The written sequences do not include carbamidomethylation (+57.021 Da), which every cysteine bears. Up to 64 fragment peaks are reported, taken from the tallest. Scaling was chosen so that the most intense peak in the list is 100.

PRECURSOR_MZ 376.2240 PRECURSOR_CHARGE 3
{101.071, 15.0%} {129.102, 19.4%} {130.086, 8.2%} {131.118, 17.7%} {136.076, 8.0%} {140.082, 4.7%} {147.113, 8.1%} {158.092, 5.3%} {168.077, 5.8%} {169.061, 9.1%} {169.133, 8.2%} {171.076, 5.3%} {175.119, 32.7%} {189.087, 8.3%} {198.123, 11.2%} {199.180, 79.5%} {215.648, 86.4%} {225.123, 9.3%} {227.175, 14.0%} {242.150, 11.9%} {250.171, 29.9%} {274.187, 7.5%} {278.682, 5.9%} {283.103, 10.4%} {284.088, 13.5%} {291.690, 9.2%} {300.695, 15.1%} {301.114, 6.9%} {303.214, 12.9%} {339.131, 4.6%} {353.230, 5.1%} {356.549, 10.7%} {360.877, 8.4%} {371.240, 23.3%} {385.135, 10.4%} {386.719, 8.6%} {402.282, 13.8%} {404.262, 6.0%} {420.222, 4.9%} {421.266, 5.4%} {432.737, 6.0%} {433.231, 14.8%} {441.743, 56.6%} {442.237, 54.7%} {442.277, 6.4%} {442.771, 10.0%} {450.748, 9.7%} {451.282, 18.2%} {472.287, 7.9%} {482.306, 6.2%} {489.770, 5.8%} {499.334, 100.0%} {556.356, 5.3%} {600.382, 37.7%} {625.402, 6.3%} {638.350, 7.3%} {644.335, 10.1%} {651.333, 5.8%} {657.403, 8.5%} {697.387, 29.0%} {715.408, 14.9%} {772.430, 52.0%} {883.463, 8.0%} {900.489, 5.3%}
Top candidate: LLQGDTPVRK (very strong)
Modifications: none | Formula: C49H87N15O15 | Cleavages seen: 8 of 9 | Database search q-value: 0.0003
Identified fragments:
| m/z | ion |
|---|---|
| 147.113 | y1 +K |
| 303.214 | y2 +R |
| 402.282 | y3 +V |
| 499.334 | y4 +P |
| 250.171 | y4++ |
| 600.382 | y5 +T |
| 300.695 | y5++ |
| 715.408 | y6 +D |
| 772.430 | y7 +G |
| 386.719 | y7++ |
| 900.489 | y8 +Q |
| 450.748 | y8++ |
| 227.175 | b2 +LL |
| 129.102 | y1-H2O |
| 130.086 | y1-NH3 |
| 482.306 | y4-NH3 |
| 291.690 | y5-H2O++ |
| 883.463 | y8-NH3 |
| 441.743 | y8-H2O++ |
| 442.237 | y8-NH3++ |
| 199.180 | a2 |
| 242.150 | int. LQ |
| 301.114 | int. QGD |
| 353.230 | int. PVR |
| 101.071 | imm. Q |

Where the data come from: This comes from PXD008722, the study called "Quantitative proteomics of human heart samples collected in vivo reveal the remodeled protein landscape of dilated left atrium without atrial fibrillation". The biological source of the sample is Homo sapiens. Proteolytic enzyme: trypsin. The instrument was Q Exactive, and the fragmentation method was HCD.